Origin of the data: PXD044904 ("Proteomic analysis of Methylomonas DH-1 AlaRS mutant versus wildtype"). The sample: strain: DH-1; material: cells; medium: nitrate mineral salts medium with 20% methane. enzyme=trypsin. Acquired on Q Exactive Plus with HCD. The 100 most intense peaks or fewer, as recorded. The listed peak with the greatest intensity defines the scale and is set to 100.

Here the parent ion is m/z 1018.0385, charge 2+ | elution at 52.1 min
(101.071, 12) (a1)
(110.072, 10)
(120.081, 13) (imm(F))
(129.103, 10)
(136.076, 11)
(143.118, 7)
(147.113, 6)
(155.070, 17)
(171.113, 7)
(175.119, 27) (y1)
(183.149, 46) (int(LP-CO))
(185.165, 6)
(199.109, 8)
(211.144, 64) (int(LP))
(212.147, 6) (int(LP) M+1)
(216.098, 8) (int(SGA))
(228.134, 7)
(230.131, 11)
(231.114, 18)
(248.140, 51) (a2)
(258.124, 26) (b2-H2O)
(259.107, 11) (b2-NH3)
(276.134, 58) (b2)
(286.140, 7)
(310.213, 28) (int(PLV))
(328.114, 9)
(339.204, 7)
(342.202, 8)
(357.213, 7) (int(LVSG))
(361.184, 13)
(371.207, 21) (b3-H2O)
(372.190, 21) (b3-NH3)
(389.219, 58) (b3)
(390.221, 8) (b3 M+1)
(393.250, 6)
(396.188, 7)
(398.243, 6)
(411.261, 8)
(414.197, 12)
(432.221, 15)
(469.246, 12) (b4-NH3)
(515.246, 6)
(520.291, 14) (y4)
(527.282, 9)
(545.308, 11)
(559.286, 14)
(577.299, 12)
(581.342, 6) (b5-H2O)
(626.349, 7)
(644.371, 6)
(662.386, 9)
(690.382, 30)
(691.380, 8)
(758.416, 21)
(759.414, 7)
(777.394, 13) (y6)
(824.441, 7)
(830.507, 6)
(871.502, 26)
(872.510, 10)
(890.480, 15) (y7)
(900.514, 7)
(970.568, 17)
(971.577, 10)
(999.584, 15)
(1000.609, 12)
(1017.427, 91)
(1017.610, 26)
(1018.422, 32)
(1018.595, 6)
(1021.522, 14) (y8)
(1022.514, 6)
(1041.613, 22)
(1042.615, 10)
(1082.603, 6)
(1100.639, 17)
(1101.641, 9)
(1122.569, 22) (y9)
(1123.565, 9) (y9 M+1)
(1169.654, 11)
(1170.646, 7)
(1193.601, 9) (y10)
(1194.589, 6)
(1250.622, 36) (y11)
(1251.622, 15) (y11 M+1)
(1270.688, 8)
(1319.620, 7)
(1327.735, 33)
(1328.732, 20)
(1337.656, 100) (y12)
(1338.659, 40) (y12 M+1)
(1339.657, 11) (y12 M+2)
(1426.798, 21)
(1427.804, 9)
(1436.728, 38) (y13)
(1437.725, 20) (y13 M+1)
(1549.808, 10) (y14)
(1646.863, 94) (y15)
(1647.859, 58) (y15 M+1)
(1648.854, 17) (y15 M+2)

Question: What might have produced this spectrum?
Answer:
  QFLPLVSGATMIQETMLR [99%]

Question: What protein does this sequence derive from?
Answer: mannose-1-phosphate guanylyltransferase (cpsB, A0A291IJJ0, Methylomonas koyamae), residues 25 to 42.

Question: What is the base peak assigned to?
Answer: Peak at m/z 1337.656, assigned y12: the last 12 residues (SGATMIQETMLR), charge 1+.